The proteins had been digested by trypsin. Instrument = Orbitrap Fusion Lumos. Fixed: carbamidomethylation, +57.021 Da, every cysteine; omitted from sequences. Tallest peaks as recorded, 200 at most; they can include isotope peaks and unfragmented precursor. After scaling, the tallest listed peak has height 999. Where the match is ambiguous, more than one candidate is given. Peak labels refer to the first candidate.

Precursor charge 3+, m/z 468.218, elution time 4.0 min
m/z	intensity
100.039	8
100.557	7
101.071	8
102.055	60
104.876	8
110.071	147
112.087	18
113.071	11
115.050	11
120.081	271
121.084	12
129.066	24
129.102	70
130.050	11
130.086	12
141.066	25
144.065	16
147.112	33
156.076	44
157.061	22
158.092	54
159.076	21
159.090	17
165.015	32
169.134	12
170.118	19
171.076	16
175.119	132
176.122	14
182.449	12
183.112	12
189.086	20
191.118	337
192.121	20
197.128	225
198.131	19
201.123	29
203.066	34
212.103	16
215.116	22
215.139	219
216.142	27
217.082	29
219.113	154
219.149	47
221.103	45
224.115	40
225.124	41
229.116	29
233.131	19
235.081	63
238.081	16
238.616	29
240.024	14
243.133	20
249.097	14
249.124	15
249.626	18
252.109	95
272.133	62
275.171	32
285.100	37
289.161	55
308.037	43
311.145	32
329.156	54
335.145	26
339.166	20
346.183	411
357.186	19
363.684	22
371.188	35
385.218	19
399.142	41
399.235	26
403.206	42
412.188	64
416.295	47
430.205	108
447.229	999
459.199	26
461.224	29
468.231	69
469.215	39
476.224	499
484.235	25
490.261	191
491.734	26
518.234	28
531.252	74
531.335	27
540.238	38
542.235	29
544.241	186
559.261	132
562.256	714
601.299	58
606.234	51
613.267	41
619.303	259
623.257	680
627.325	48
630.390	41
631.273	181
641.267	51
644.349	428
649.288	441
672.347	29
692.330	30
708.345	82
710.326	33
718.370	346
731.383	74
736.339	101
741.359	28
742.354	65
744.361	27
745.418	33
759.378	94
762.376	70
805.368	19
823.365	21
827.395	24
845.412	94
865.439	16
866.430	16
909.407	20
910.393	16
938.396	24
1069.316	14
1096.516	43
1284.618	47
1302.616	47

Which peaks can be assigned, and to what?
{"175.12": "y(1) +R", "289.16": "y(2) +N", "346.18": "y(3) +G", "447.23": "y(4) +T", "224.12": "y(4)(2+)", "562.26": "y(5) +D", "649.29": "y(6) +S", "762.38": "y(7) +L", "909.41": "y(8) +M[+15.9949]", "243.13": "b(2) +EL", "641.27": "b(5) +NHM[+15.9949]", "158.09": "y(1)-NH3", "272.13": "y(2)-NH3", "329.16": "y(3)-NH3", "430.21": "y(4)-NH3", "215.12": "y(4)-H2O(2+)", "544.24": "y(5)-H2O", "631.27": "y(6)-H2O", "744.36": "y(7)-H2O", "845.41": "y(8)-CH4SO", "1096.52": "y(10)-CH4SO", "225.12": "b(2)-H2O", "339.17": "b(3)-H2O", "476.22": "b(4)-H2O", "238.62": "b(4)-H2O(2+)", "623.26": "b(5)-H2O", "736.34": "b(6)-H2O", "412.19": "b(7)-H2O(2+)", "938.40": "b(8)-H2O", "102.06": "a(1)", "215.14": "a(2)", "141.07": "internal TG-H2O", "159.08": "internal TG", "183.11": "internal LS-H2O", "189.09": "internal DT-CO", "201.12": "internal LS", "203.07": "internal SD", "217.08": "internal DT", "252.11": "internal NH", "285.10": "internal HM[+15.9949]", "399.14": "internal NHM[+15.9949]", "110.07": "immonium H", "112.09": "immonium R-NH3", "176.12": "y(1) iso1", "216.14": "a(2) iso1"}

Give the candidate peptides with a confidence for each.
ELNHM[+15.9949]LSDTGNR (prob. 99%)

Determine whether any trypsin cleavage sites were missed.
It has none.

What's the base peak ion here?
That peak, m/z 447.229, is y(4): the last 4 residues (TGNR), charge 1+.